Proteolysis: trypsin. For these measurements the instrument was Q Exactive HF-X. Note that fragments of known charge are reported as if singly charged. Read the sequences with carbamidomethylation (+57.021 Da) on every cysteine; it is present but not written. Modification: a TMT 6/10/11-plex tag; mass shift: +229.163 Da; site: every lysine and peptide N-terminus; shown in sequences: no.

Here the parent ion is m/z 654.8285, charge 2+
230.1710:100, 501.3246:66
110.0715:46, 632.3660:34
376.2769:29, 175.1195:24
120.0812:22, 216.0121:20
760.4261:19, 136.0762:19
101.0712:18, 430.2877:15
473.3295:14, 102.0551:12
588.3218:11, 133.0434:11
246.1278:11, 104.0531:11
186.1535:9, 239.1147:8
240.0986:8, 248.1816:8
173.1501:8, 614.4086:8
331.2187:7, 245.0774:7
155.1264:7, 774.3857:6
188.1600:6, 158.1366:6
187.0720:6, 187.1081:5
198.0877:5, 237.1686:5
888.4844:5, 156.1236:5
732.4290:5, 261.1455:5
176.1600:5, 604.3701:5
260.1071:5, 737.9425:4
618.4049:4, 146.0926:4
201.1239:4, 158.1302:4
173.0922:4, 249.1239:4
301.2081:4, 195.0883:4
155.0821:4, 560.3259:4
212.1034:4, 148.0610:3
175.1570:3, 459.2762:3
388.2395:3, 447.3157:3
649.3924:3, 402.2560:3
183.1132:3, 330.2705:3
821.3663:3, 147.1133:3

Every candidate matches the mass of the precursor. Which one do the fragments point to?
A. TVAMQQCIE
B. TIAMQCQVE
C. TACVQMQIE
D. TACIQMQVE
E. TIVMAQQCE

TVAMQQCIE, listed as A. b and y ions that find a matching peak: 8 for A, 2 for B, 4 for C, 3 for D and 2 for E.

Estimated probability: 99%
Ion assignments:
101.0712 Imm-Q
102.0551 Imm-E
104.0531 Imm-M
133.0434 Imm-C(cam)
148.0610 y1
230.1710 tag ion
261.1455 y2
331.2187 b1
430.2877 b2
473.3295 a3
501.3246 b3
604.3701 a4
632.3660 b4
732.4290 a5
760.4261 b5
888.4844 b6